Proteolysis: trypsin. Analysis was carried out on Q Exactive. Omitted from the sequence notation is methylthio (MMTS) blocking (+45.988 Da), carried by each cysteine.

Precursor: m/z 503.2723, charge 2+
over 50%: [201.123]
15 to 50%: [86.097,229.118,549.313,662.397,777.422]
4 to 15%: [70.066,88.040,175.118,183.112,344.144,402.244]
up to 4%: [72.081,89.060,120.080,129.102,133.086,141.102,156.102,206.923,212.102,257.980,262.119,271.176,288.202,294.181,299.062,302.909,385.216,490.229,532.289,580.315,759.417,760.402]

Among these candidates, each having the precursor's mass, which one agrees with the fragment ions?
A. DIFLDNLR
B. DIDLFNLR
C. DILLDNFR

(B)
Matched fragment ions of the b and y series: 5 for A, 8 for B and 3 for C.

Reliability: confident, 99%
Explained peaks: {"imm L/I": 86.097, "a(1)": 88.040, "imm F": 120.080, "y(1)": 175.118, "a(2)": 201.123, "b(2)": 229.118, "internal FN": 262.119, "y(2)-NH3": 271.176, "y(2)": 288.202, "b(3)": 344.144, "y(3)-NH3": 385.216, "y(3)": 402.244, "internal DLFN": 490.229, "y(4)-NH3": 532.289, "y(4)": 549.313, "y(5)": 662.397, "y(6)-H2O": 759.417, "y(6)-NH3": 760.402, "y(6)": 777.422}